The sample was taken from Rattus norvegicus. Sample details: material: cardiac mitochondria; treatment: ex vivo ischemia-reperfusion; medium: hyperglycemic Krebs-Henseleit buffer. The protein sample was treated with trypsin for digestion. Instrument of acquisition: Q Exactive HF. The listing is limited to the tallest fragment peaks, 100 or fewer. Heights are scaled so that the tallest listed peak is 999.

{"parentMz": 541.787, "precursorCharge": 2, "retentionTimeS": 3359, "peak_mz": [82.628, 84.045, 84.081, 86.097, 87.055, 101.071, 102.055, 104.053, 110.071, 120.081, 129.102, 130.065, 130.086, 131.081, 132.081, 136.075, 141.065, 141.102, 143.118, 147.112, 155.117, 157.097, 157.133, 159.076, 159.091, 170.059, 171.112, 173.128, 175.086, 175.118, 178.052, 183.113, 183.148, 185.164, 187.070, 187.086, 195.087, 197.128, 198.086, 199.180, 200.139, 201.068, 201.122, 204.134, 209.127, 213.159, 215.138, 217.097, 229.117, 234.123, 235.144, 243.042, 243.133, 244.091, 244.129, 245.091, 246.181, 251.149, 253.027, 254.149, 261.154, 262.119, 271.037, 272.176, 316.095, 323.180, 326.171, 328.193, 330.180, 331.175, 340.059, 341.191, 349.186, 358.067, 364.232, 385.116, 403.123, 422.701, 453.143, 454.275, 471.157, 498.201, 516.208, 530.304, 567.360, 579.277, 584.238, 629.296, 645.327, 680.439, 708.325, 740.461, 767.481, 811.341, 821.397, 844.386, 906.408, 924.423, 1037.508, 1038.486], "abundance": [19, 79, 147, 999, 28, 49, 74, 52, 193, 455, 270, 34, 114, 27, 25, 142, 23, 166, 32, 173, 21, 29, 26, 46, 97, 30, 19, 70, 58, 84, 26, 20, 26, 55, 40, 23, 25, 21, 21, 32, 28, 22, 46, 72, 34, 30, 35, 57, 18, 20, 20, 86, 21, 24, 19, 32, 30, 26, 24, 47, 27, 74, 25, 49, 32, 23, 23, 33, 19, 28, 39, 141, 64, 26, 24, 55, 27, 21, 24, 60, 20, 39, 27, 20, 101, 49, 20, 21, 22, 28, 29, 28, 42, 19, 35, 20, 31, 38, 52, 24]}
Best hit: C[+125.0477]SSILLHGK [confident, 99%]
Modified residues: N-ethylmaleimide on C1
Monoisotopic mass: 1081.5590 Da
Share of listed intensity explained: 43%
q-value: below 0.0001
Precursor neutral mass: 1081.559 Da
Order taken from the database: C1-S2
Identified fragments: 147.112 -> y1+; 204.134 -> y2+; 341.191 -> y3+; 454.275 -> y4+; 567.360 -> y5+; 680.439 -> y6+; 767.481 -> y7+; 316.095 -> b2+; 403.123 -> b3+; 516.208 -> b4+; 629.296 -> b5+; 129.102 -> y1-H2O+; 130.086 -> y1-NH3+; 323.180 -> y3-H2O+; 385.116 -> b3-H2O+; 498.201 -> b4-H2O+; 201.068 -> a1+; 364.232 -> internal-LLH; 84.081 -> imm(K-NH3); 86.097 -> imm(L/I); 110.071 -> imm(H)